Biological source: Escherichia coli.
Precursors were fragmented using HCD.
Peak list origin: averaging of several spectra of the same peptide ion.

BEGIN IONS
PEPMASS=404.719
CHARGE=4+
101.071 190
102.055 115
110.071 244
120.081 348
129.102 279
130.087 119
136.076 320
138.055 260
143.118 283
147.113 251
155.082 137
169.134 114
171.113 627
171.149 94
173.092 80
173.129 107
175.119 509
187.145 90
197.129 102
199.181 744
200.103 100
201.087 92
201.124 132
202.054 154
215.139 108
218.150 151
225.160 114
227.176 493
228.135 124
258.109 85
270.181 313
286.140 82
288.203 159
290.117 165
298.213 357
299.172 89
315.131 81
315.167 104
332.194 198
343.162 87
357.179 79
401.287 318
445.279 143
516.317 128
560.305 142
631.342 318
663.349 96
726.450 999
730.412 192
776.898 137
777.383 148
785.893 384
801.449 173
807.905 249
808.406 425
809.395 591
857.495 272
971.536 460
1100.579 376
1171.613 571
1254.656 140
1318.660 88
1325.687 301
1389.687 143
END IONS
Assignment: LIAM(ox)AENMPIDILR
Match probability: 60%
Other possibilities: LIAMAENM(ox)PIDILR 35%
The doubt is over which residue is modified.
Protein's organism: Escherichia coli
Matched peaks (best match):
- immonium E, 102.055
- y1, 175.119
- a2, 199.181
- b2, 227.176
- y2, 288.203
- int(AM(ox)A), 290.117
- b3, 298.213
- int(AEN), 315.131
- y3, 401.287
- y4, 516.317
- y6, 726.450
- y7, 857.495
- y8, 971.536
- y10, 1171.613
- y11-64, 1254.656
- y11, 1318.660
- y12-64, 1325.687
- y12, 1389.687